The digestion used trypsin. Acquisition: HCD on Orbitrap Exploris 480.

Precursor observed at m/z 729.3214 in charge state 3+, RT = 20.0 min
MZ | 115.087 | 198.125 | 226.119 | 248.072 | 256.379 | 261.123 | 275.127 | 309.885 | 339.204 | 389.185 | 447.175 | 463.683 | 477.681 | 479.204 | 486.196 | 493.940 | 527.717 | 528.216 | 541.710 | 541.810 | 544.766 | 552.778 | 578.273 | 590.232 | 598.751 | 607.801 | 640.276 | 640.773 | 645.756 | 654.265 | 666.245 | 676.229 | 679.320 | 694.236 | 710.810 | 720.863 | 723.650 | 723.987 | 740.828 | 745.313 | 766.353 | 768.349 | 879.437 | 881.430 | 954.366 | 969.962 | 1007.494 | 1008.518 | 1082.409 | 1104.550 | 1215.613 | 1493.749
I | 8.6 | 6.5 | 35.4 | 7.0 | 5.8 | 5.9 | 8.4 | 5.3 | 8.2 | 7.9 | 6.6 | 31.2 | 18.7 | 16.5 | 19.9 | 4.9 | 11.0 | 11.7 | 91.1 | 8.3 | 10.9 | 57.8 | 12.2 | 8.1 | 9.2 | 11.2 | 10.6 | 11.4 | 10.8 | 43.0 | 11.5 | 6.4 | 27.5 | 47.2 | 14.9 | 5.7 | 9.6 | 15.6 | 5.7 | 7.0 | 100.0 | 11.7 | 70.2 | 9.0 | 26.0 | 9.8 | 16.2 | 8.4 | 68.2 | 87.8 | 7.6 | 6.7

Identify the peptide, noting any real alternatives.
SC[Carbamidomethyl]GDHHPYQPQLSTVC[Carbamidomethyl]SGR, 0.99

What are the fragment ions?
198.125 = int(QP-CO) | 226.119 = int(QP) | 248.072 = b_2 | 261.123 = int(PY) | 275.127 = int(HH) | 339.204 = int(PQL) | 389.185 = int(PYQ) | 447.175 = int(GDHH) | 477.681 = b_8++ | 479.204 = y_4 | 541.710 = b_9++ | 552.778 = y_10++ | 578.273 = y_5 | 590.232 = b_10++ | 607.801 = y_11-H2O++ | 645.756 = b_11-NH3++ | 654.265 = b_11++ | 666.245 = a_6 | 676.229 = b_6-H2O | 679.320 = y_6 | 694.236 = b_6 | 710.810 = b_12++ | 723.650 = precursor-NH3+++ | 723.987 = precursor-NH3+++ M+1 | 745.313 = b_13-H2O++ | 766.353 = y_7 | 879.437 = y_8 | 1007.494 = y_9 | 1082.409 = b_9 | 1104.550 = y_10

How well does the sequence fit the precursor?
Error -0.3 ppm vs. calculated m/z 729.3216.

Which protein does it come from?
LIM domain-containing protein 1 (Limd1, Q9QXD8), residues 216 to 234.

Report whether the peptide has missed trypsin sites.
The peptide contains none.